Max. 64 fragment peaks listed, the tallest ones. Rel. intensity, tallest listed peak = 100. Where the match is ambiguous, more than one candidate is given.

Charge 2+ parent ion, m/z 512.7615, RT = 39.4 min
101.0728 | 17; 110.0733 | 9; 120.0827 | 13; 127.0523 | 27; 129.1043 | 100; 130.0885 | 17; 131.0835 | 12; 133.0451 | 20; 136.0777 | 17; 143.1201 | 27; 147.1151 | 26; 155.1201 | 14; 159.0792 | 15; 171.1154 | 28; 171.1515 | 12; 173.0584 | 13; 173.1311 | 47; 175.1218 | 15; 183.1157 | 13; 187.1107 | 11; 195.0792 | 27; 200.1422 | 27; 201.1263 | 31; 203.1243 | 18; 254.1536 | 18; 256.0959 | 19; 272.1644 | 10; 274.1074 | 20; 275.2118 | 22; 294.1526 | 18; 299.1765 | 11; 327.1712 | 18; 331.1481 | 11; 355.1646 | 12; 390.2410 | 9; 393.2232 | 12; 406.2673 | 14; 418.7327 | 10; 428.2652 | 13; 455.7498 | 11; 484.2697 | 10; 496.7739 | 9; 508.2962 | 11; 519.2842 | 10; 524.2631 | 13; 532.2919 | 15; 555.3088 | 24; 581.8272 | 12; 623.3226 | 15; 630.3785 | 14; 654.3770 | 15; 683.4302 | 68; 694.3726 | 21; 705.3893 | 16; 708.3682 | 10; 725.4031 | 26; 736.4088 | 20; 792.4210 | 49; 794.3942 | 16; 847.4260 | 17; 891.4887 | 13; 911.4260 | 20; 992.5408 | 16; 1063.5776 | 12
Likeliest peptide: LGC[+57.0215]GLMVM[+15.9949]K [firm]
PTMs: carbamidomethylation on C3 and oxidation on M8
Molecular formula: C42H77N11O12S3
Calculated monoisotopic mass: 1023.4915 Da
Matched intensity: 27%
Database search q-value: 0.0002
Assigned peaks: 129.1043 = y1-18, 130.0885 = y1-17, 133.0451 = Imm-C(cam), 143.1201 = a2, 147.1151 = y1, 171.1154 = b2, 294.1526 = y2, 331.1481 = b3, 393.2232 = y3, 524.2631 = y4, 694.3726 = y6, 847.4260 = y8-64, 911.4260 = y8
Likely interfering peptide: GDTVVATVSSVEDKK/3 at m/z 512.28, with 173.0584 = b2, 274.1074 = b3, 275.2118 = y2, 390.2410 = y3, 519.2842 = y4, 705.3893 = y6, 792.4210 = y7, 891.4887 = y8, 992.5408 = y9, 1063.5776 = y10

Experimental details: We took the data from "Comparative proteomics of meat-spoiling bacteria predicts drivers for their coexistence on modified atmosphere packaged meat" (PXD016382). The proteins had been digested by trypsin. The fragmentation method was HCD, and the measurements were made on Q Exactive HF-X.